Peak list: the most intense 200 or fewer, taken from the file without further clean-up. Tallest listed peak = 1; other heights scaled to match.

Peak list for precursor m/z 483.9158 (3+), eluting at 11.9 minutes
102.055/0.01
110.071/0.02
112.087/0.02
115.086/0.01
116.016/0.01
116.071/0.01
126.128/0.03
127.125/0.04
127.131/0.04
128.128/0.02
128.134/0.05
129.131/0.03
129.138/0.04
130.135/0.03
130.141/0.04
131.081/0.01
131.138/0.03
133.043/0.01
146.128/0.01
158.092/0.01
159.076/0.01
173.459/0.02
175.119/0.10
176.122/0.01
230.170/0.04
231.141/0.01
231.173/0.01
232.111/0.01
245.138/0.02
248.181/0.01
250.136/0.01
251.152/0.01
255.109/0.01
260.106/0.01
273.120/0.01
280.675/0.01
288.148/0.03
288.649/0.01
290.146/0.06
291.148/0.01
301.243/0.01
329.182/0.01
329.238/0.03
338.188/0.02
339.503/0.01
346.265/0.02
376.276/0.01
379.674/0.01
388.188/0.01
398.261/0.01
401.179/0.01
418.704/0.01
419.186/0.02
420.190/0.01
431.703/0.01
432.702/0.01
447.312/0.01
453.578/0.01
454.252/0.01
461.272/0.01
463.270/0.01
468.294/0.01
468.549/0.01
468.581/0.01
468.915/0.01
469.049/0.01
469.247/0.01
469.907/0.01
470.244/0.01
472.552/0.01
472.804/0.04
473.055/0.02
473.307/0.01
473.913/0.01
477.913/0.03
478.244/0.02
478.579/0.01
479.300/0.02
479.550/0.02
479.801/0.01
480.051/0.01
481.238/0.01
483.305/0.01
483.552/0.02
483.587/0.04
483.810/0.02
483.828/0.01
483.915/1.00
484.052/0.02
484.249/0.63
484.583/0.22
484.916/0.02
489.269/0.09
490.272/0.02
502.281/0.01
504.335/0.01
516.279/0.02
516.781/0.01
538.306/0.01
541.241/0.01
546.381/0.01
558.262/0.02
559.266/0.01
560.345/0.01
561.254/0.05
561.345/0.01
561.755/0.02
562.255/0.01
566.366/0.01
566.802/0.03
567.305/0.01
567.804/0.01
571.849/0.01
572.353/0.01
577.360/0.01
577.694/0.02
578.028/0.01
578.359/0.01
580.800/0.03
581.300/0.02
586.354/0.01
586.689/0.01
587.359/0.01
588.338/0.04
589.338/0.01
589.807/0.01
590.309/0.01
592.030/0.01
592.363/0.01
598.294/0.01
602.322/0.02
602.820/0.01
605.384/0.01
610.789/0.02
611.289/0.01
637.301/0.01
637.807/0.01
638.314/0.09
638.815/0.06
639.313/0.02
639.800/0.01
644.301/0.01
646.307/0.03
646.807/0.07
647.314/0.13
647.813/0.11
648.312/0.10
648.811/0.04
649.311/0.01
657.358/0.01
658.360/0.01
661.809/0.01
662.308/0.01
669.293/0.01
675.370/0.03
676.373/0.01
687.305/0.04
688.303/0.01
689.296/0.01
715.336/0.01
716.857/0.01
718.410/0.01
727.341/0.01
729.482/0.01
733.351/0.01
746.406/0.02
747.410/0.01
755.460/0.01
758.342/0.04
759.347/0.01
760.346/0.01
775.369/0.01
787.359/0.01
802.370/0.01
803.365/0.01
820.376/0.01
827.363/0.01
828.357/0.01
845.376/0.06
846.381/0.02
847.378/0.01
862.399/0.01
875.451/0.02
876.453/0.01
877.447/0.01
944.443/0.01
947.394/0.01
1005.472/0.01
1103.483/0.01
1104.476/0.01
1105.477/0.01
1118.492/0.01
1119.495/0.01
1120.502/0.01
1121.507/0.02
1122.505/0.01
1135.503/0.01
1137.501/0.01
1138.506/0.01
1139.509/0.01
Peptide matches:
1. [+229.1629]-VC[+57.0215]VSAEREN[+0.9840]R 0.99
Share of listed intensity explained: 71%
Cleavages seen: 9 of 9
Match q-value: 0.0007
Observed mass: 1448.726 Da
Residues whose order the peaks leave open: none
Marked peaks: 175.119 is y1 | 290.146 is y2 | 419.186 is y3 | 288.148 is y4^2+ | 775.369 is y6 | 388.188 is y6^2+ | 862.399 is y7 | 431.703 is y7^2+ | 481.238 is y8^2+ | 1121.507 is y9 | 561.254 is y9^2+ | 329.238 is b1 | 489.269 is b2 | 588.338 is b3 | 675.370 is b4 | 746.406 is b5 | 875.451 is b6 | 516.279 is b7^2+ | 580.800 is b8^2+ | 638.314 is b9^2+ | 158.092 is y1-NH3 | 273.120 is y2-NH3 | 401.179 is y3-H2O | 558.262 is y4-NH3 | 687.305 is y5-NH3 | 758.342 is y6-NH3 | 379.674 is y6-NH3^2+ | 845.376 is y7-NH3 | 944.443 is y8-NH3 | 1103.483 is y9-H2O | 1104.476 is y9-NH3 | 657.358 is b4-H2O | 301.243 is a1 | 461.272 is a2 | 560.345 is a3 | 718.410 is a5 | 477.913 is precursor-H2O^3+ | 483.915 is precursor^3+ | 131.081 is SA-CO internal | 159.076 is SA internal | 232.111 is C[+57.0215]V-CO internal | 260.106 is C[+57.0215]V internal | 102.055 is immonium E | 112.087 is immonium R-NH3 | 133.043 is immonium C(cam) | 230.170 is cleaved tag | 126.128 is reporter ion | 127.125 is reporter ion | 127.131 is reporter ion | 128.128 is reporter ion | 128.134 is reporter ion | 129.131 is reporter ion | 129.138 is reporter ion | 130.135 is reporter ion | 130.141 is reporter ion | 131.138 is reporter ion | 176.122 is y1 isotope | 231.173 is cleaved tag isotope | 288.649 is y4^2+ isotope | 291.148 is y2 isotope | 420.190 is y3 isotope | 478.244 is precursor-H2O^3+ isotope | 478.579 is precursor-H2O^3+ 2nd isotope | 484.249 is precursor^3+ isotope | 484.583 is precursor^3+ 2nd isotope | 484.916 is precursor^3+ 3rd isotope | 490.272 is b2 isotope | 516.781 is b7^2+ isotope | 559.266 is y4-NH3 isotope | 561.345 is a3 isotope | 561.755 is y9^2+ isotope | 562.255 is y9^2+ 2nd isotope | 581.300 is b8^2+ isotope | 589.338 is b3 isotope | 638.815 is b9^2+ isotope | 639.313 is b9^2+ 2nd isotope | 658.360 is b4-H2O isotope | 676.373 is b4 isotope | 688.303 is y5-NH3 isotope | 747.410 is b5 isotope | 759.347 is y6-NH3 isotope | 760.346 is y6-NH3 2nd isotope | 846.381 is y7-NH3 isotope | 847.378 is y7-NH3 2nd isotope | 876.453 is b6 isotope | 1105.477 is y9-NH3 isotope | 1122.505 is y9 isotope

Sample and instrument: The sample was sourced from Homo sapiens. Experimental condition: material: sperm from semen; clinical group: normal. Digestion was done with trypsin. Spectra were recorded on Orbitrap Fusion using HCD fragmentation.